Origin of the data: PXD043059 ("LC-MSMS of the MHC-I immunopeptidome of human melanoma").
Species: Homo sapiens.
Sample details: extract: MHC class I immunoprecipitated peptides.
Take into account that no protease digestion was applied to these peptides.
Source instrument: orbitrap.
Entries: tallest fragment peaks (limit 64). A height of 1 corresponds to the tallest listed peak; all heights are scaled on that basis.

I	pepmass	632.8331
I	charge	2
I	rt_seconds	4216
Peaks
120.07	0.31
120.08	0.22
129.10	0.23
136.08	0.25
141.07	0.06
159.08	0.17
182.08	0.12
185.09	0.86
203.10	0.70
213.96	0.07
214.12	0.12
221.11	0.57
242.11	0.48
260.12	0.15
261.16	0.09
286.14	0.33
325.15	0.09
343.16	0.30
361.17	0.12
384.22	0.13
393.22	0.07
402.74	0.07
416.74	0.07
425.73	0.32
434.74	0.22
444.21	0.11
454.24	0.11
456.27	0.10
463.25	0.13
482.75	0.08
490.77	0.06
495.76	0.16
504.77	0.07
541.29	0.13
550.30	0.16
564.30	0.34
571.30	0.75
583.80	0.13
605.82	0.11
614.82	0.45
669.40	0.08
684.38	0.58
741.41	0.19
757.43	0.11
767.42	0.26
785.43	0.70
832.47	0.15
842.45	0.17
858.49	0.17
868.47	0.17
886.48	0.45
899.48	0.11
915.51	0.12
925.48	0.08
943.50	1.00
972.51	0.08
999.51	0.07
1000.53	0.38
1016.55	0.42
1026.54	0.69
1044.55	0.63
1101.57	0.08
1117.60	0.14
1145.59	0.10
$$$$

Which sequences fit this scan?
RLWDLTTGTTT
Reliability: 0.99

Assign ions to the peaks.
[(120.07, "y1+"), (221.11, "y2+"), (456.27, "b3+"), (571.30, "b4+"), (684.38, "b5+"), (785.43, "b6+"), (393.22, "b6++"), (886.48, "b7+"), (943.50, "b8+"), (1044.55, "b9+"), (1145.59, "b10+"), (203.10, "y2-H2O+"), (361.17, "y4-H2O+"), (767.42, "b6-H2O+"), (384.22, "b6-H2O++"), (868.47, "b7-H2O+"), (434.74, "b7-H2O++"), (925.48, "b8-H2O+"), (463.25, "b8-H2O++"), (1026.54, "b9-H2O+"), (564.30, "b10-H2O++"), (757.43, "a6+"), (858.49, "a7+"), (915.51, "a8+"), (1016.55, "a9+"), (1117.60, "a10+"), (141.07, "TG-H2O internal"), (159.08, "TG internal"), (242.11, "TTG-H2O internal"), (260.12, "TTG internal")]

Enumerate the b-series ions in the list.
b3, b4, b5, b6, b7, b8, b9 and b10.